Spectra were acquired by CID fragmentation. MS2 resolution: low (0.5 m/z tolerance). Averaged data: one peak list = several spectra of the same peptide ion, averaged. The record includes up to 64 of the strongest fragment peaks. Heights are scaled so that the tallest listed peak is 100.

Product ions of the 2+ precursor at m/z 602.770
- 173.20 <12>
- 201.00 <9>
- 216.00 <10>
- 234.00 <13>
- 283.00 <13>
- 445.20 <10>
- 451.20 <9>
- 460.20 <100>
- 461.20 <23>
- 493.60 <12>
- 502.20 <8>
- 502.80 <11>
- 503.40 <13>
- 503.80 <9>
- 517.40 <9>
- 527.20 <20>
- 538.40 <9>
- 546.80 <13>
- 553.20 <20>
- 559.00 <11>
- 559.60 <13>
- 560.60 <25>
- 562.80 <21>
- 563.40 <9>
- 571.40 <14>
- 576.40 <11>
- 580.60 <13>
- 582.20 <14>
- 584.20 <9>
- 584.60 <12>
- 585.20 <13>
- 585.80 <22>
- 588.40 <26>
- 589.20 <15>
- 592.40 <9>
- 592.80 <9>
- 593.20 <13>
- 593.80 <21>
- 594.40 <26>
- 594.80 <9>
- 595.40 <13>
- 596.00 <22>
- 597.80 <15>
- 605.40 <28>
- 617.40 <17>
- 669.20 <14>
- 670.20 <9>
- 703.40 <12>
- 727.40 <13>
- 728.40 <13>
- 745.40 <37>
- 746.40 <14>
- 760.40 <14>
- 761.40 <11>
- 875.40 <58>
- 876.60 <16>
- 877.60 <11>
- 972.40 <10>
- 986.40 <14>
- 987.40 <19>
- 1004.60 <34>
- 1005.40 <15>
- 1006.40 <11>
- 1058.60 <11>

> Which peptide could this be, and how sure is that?
SLEDGDQPESK
P(correct): 0.99

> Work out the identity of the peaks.
460.20,y4
875.40,y8
745.40,b7
1004.60,y9
588.40,y5
461.20,y4 isotope
593.80,precursor-H2O++
617.40,b6
876.60,y8 isotope
1005.40,y9 isotope
746.40,b7 isotope
760.40,y7
571.40,y5-NH3
727.40,b7-H2O
728.40,b7-NH3
559.60,y10++
173.20,a2
703.40,y6
1058.60,b10
502.80,y9++
445.20,b4
502.20,b5

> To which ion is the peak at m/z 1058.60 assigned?
m/z: 1058.60 | Ion: b10 | Description: the first 10 residues (SLEDGDQPES), charge 1+

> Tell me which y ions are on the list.
y4, y5, y6, y7, y8, y9 and y10.